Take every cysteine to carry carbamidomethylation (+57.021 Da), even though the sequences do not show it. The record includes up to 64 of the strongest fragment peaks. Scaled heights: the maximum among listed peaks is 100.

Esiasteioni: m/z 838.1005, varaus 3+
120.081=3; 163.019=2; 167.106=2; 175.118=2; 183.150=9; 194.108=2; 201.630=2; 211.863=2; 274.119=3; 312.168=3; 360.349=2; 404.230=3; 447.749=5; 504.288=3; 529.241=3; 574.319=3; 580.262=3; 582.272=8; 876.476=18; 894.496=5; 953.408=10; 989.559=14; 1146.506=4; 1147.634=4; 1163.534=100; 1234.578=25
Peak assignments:
175.118  y1+ +R
953.408  y8+
1163.534  y10+ +PI
582.272  y10++
1234.578  y11+ +A
312.168  b6++
404.230  b8++ +LA
894.496  b9+ +S
447.749  b9++
504.288  b10++ +L
1146.506  y10-NH3+
876.476  b9-H2O+
989.559  b10-H2O+
1147.634  b12-H2O+
574.319  b12-H2O++
Possible peptides:
1) HPPPPPLASLASLAPISSCEESVR (prob. 0.90)
Modifications: only the fixed ones | Bonds covered: 8 of 23 | Stretches of unproven order: H1-P6, L7-A8, A11-L13, P15-I16, S17-V23

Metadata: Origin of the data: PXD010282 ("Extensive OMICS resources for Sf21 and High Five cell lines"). Species in the dataset: Spodoptera frugiperda and Trichoplusia ni. Recorded for this sample: strain: High Five; material: cells; extract: tryptic peptides, high pH reversed-phase prefractionated; method: MaxQuant Andromeda peak list, HCD FTMS. The peptides come from proteins digested with trypsin. Processing: isotope clusters collapsed and converted to charge 1; other peaks left as measured.